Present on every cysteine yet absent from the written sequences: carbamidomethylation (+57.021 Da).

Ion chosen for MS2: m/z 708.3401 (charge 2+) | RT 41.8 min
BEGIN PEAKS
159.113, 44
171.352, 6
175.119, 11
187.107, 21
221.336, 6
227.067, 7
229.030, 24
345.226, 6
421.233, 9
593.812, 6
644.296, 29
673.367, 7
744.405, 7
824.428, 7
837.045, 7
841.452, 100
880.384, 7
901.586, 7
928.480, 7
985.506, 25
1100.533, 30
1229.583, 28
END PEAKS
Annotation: y8 at 841.452, a2 at 159.113, y11 at 1100.533, y12 at 1229.583, y10 at 985.506, b2 at 187.107, y1 at 175.119, y8 2+ at 421.233, y7 at 744.405, y8-NH3 at 824.428, y9 at 928.480, y6 at 673.367, y3 at 345.226
Hits:
* SVEDGSPAQEAGLR, probability 99%
Chemical formula: C57H94N18O24 | Monoisotopic mass: 1414.6688 Da | Precursor mass error: -2.3 ppm | Share of listed intensity explained: 75% | Bond coverage: 9 of 13 | Source protein: Microtubule-associated serine/threonine-protein kinase 3 (MAST3, O60307) | Protein positions: 985-998 | Organism: Homo sapiens | Observed mass: 1414.666 Da | Specificity: one end was not made by the enzyme

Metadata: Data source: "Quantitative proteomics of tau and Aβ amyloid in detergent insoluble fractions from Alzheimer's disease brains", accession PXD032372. The sample was taken from Homo sapiens. Sample conditions: material: frontal cortex; clinical group: Alzheimer's disease. Protease: trypsin. Peptides were fragmented with HCD and the spectra were recorded on Orbitrap Eclipse.